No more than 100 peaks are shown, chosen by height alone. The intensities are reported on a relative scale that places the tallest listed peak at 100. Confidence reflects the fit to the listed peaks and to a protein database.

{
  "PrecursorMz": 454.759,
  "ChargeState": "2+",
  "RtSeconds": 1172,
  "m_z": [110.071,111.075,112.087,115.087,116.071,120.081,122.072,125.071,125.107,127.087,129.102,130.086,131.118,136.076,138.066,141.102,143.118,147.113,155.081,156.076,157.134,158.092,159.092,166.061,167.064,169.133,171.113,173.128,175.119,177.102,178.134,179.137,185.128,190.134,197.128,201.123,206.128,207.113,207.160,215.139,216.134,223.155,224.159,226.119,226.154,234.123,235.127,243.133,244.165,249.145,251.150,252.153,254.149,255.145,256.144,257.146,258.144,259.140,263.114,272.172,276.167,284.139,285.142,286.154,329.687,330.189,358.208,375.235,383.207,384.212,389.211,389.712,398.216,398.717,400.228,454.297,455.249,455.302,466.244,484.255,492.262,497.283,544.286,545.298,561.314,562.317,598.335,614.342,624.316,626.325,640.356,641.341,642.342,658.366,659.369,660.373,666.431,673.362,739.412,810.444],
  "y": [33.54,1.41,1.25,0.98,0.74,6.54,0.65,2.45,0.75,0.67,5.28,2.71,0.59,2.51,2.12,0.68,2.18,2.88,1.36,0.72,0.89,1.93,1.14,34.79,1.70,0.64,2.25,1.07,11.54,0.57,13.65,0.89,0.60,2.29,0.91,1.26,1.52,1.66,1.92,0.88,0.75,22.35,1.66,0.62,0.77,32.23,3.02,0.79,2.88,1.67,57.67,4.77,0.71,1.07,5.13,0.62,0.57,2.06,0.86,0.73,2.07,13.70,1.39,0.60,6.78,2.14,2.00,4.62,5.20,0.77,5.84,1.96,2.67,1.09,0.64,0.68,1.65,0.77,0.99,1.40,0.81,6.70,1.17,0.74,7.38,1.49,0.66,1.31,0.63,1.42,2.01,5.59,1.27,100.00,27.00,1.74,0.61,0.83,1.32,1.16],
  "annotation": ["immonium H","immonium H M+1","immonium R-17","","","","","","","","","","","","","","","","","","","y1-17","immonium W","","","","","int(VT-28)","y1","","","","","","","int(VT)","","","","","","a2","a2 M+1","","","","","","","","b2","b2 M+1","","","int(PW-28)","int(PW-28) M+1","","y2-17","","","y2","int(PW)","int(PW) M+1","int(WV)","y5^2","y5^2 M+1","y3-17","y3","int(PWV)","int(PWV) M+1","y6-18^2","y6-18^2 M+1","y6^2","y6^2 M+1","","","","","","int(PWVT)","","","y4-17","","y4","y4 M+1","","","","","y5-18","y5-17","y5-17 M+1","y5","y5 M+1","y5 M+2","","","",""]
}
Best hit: LHPWVTR (firm)
Calculated mass: 907.5028 Da; Explained intensity: 68%; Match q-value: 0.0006; From protein: Calcium/calmodulin-dependent protein kinase kinase 2 (CAMKK2, Q96RR4); Protein positions: 442-448; Precursor neutral mass: 907.503 Da
Another precursor seems to contribute: VAIEPGAPR (2+), giving b2 171.113, y2 272.172, y4 400.228, y5 497.283, y6 626.325, y7 739.412, y8 810.444

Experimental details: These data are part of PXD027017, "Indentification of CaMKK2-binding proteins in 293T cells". The sample was sourced from Homo sapiens. Affinity pull-down of Flag-tagged CaMKK2 from 293T cells under cystine starvation to identify CaMKK2-binding proteins. Flag-CaMKK2 immunoprecipitate is compared with an empty vector Flag control. Sample details: strain: HEK293T; material: cells; genotype: overexpression of Flag-CaMKK2; treatment: pull-down with bait Flag-CaMKK2; extract: anti-Flag immunoprecipitate. The sample was digested using trypsin. Spectra were recorded on Q Exactive using HCD fragmentation.